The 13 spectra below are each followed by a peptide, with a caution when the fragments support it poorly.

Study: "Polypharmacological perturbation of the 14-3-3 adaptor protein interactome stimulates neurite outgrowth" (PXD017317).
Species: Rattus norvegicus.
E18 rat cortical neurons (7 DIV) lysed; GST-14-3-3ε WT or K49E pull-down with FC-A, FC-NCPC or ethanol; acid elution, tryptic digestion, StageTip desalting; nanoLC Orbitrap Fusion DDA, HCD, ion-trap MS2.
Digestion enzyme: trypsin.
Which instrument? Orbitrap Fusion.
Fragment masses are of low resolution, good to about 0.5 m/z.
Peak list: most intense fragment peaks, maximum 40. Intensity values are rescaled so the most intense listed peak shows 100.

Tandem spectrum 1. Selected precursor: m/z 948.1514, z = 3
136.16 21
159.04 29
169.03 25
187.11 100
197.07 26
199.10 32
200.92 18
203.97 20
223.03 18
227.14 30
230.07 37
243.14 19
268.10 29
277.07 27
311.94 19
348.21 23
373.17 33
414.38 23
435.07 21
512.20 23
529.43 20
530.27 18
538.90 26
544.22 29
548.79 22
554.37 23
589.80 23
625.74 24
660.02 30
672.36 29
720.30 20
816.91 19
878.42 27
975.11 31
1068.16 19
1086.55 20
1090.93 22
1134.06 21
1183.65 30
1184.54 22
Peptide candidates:
* TLEPVWKEEASFELPGLLMQGNPEK (0.60)
Peak labels:
a2 or y3(2+) 187.11
y3 373.17
y11 or b10 1183.65
imm(W) 159.04
y6 672.36
y5 544.22
b2-H2O 197.07
y10 1086.55

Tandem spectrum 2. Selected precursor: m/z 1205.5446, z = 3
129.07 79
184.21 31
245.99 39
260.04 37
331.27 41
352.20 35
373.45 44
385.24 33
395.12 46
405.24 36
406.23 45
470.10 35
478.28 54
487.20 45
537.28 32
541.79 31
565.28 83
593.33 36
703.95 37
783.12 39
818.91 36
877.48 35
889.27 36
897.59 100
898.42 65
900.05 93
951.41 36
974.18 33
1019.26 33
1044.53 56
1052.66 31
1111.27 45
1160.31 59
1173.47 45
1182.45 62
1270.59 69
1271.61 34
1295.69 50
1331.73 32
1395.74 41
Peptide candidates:
* KSDGVFSDTSSAIVPSTHMPDANPEFSSGEMQMK (0.90)
Backbone bonds with an ion: 12 of 33
Peak labels:
y8 897.59
y16(2+) or b18-H2O(2+) 900.05
y1-H2O 129.07
y11 1270.59
y8+i 898.42
b12 1182.45
y21(2+) 1160.31
y9 1044.53
b13 1295.69
b5 487.20
y10 1173.47
y3 406.23
y20(2+) 1111.27
b3 331.27
y11+i 1271.61
y18(2+) 1019.26
y4 537.28

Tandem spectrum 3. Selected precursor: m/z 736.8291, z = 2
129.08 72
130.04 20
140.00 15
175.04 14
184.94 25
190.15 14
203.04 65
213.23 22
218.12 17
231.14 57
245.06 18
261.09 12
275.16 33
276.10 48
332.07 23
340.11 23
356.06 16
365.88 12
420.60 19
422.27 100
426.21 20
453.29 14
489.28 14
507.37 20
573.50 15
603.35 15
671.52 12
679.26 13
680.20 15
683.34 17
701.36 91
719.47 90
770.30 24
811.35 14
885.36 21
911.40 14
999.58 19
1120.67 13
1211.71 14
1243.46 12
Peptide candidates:
* TEEDLDSHVDGGAK (0.99)
Backbone bonds with an ion: 6 of 13
Peak labels:
y1-H2O 129.08
a2 203.04
b2 231.14
y3 275.16
y8 770.30
a3 or y4 332.07
y9 885.36
y2 218.12
y7 683.34

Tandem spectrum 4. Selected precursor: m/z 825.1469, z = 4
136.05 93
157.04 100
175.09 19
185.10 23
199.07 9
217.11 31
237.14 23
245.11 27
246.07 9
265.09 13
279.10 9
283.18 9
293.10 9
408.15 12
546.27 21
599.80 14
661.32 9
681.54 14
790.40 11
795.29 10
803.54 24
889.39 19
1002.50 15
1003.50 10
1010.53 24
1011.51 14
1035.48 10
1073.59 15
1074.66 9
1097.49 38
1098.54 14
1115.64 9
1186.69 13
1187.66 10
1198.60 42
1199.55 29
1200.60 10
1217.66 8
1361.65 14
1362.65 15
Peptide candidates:
* AIYDIERPDLITYEPFYTSGYEDKQDR (0.99)
Backbone bonds with an ion: 12 of 26
Peak labels:
a2 or y1-H2O 157.04
imm(Y) 136.05
y10 1198.60
y9 1097.49
y10+i 1199.55
y13(2+) 803.54
y8 1010.53
b2 185.10
y4 546.27
y1 175.09
b9 1073.59
y10(2+) 599.80
y9+i 1098.54
y11 1361.65
y8+i 1011.51
y11(2+) 681.54
b10 1186.69
y6 790.40
b10+i 1187.66
b9+i 1074.66
y5 661.32

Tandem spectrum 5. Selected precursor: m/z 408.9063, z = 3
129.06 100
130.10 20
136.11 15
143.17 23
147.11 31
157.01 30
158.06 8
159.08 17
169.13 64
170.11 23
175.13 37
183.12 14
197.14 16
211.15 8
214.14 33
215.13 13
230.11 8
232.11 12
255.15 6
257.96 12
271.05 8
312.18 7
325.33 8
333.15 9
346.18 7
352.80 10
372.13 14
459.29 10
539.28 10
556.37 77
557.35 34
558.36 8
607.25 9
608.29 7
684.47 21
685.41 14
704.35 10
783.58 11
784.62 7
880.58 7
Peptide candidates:
* SSGIPVKPLNGR (0.99)
Backbone bonds with an ion: 6 of 11
Peak labels:
y5 556.37
y1 or b2 175.13
y5+i 557.35
y2-H2O or b3-H2O 214.14
a2 147.11
b2-H2O or y1-H2O 157.01
y6 684.47
b3 or y2 232.11
y7 783.58
y5-NH3 539.28
y4 459.29
y4(2+) 230.11
b6(2+) 271.05
y3 346.18
y8 880.58

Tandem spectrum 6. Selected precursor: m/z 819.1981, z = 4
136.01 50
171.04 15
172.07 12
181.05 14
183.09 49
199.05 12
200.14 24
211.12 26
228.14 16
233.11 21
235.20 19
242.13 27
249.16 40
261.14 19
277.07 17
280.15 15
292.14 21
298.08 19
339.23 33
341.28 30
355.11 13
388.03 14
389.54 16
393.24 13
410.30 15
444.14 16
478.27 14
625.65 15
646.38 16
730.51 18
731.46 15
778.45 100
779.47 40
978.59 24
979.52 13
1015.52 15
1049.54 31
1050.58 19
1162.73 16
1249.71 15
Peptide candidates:
* LFADAQQLQPLQVYQAPLSLATVPHQALGR (0.90)
Backbone bonds with an ion: 10 of 29
Peak labels:
y7 778.45
imm(Y) 136.01
y7+i 779.47
y10 1049.54
y6(2+) 341.28
y9 978.59
a2 233.11
b2 261.14
y10+i 1050.58
y14(2+) 730.51
b6 646.38
y11 1162.73
y12 1249.71
y12(2+) 625.65
b9 1015.52
y9+i 979.52

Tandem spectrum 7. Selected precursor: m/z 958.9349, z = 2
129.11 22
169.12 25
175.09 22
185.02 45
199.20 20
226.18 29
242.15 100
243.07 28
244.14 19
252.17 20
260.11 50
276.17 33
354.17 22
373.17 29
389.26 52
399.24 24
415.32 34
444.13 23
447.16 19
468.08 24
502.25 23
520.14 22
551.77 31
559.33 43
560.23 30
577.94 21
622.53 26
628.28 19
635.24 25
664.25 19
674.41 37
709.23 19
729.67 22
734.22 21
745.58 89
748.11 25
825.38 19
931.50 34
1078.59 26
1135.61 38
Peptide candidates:
* DSGMEDFGFSVADGLLEK (0.99)
Backbone bonds with an ion: 11 of 17
Peak labels:
b3-H2O 242.15
y7 745.58
y3 389.26
b3 260.11
b2-H2O 185.02
y5 559.33
y11 1135.61
y6 674.41
y9 931.50
y2 276.17
b4-H2O 373.17
y10 1078.59
b6 635.24
y4 or b5-H2O 502.25
y1-H2O 129.11
a2 175.09
b5 520.14

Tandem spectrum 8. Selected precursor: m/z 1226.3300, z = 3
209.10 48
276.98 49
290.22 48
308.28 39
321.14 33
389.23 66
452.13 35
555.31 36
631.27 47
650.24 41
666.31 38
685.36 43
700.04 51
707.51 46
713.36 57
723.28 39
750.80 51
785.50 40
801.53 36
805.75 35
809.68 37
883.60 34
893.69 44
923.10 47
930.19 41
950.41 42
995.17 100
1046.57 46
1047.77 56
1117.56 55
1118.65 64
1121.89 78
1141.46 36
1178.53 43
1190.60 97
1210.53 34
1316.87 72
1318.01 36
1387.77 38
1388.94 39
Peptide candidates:
* HAVPTNNLTGNAYALTSPLQLLAAQASSSTPVVITR (0.90)
Backbone bonds with an ion: 8 of 35
Peak labels:
b12 1190.60
y3 389.23
y11 1117.56
b2 209.10
y10 1046.57
y7 785.50
b3 308.28
y14+i 1388.94
y14 1387.77

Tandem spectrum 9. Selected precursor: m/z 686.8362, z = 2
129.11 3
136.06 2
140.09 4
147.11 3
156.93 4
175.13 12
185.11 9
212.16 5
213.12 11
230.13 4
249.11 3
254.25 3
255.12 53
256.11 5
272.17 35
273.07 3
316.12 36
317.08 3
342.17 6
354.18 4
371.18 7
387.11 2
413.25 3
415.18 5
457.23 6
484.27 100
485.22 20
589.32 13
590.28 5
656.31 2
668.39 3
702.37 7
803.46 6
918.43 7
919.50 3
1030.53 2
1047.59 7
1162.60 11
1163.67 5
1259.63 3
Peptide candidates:
* IPDEDTIGTQQR (0.90)
Backbone bonds with an ion: 8 of 11
Peak labels:
y5 589.32
y1 175.13
y10 1162.60
y8 918.43
y9 1047.59
y6 702.37
y7 803.46
y10+i 1163.67
y5+i 590.28
y3-H2O 413.25
y11 1259.63
y8+i 919.50
y9-NH3 1030.53

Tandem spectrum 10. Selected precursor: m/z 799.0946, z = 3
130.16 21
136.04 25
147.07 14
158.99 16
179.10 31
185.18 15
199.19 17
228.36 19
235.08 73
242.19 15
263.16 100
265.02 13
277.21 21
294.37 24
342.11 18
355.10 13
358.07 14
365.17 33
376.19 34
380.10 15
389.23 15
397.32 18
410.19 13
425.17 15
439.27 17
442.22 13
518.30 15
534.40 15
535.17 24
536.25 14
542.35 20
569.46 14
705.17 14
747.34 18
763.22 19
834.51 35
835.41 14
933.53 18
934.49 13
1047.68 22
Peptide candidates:
* DFLLQEYGGLNVLVNNAGIAFK (0.90)
Backbone bonds with an ion: 6 of 21
Peak labels:
b2 263.16
a2 235.08
y8 834.51
b3 376.19
y3 365.17
imm(Y) 136.04
y1-NH3 130.16
y2-NH3 277.21
y9 933.53
y5-NH3 518.30
y1 147.07
y8+i 835.41
y9+i 934.49

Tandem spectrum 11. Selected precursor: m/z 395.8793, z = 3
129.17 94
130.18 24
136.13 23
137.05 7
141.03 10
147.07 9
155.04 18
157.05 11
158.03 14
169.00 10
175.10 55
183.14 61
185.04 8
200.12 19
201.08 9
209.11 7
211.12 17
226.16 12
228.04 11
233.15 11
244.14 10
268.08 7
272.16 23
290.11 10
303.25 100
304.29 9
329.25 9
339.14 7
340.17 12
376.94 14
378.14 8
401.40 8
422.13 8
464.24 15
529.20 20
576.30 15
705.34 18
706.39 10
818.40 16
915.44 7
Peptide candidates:
* AGAAPIESADKR (0.99)
Backbone bonds with an ion: 8 of 11
Peak labels:
y2 303.25
b2 129.17
y1 175.10
y10(2+) 529.20
b3 200.12
y6 705.34
y7 818.40
y5 576.30
a5 or b8-H2O(2+) 340.17
y1-H2O 157.05
y6+i 706.39
y8 915.44

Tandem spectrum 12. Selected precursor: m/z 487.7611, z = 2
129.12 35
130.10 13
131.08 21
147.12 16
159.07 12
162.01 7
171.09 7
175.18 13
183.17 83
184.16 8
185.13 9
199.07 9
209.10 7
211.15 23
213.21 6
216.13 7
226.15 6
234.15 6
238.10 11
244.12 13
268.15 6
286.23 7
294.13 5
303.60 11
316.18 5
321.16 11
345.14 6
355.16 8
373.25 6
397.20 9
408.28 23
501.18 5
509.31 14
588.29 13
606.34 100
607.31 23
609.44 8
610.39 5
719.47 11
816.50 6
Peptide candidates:
* GTPLPTSSSK (0.99)
Backbone bonds with an ion: 8 of 9
Peak labels:
y6 606.34
y1-H2O 129.12
y4 408.28
y6+i 607.31
a2 131.08
y1 147.12
y5 509.31
y6-H2O 588.29
b2 159.07
b3-H2O 238.10
y7 719.47
y6(2+) 303.60
y3 321.16
y2-H2O 216.13
y8 816.50
y2 234.15

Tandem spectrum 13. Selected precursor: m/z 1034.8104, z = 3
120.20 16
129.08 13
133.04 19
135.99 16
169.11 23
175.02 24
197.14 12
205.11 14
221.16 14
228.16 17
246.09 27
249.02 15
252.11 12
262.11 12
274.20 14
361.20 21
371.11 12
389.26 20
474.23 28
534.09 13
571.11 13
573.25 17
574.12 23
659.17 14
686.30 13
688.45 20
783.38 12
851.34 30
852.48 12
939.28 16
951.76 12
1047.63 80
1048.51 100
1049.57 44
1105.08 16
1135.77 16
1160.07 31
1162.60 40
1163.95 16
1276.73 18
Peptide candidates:
* TFNDSEQEDLQGFGVC(+57.02)LDPVYDVLWR (0.90)
Backbone bonds with an ion: 9 of 25
Peak labels:
b9-H2O 1048.51
y8 1047.63
b9-H2O+i 1049.57
y9 1162.60
y6 851.34
y3 474.23
y1 175.02
y2 361.20
y5 688.45
y4 573.25
imm(Y) 135.99
imm(F) 120.20
b2 249.02
a2 221.16
y6+i 852.48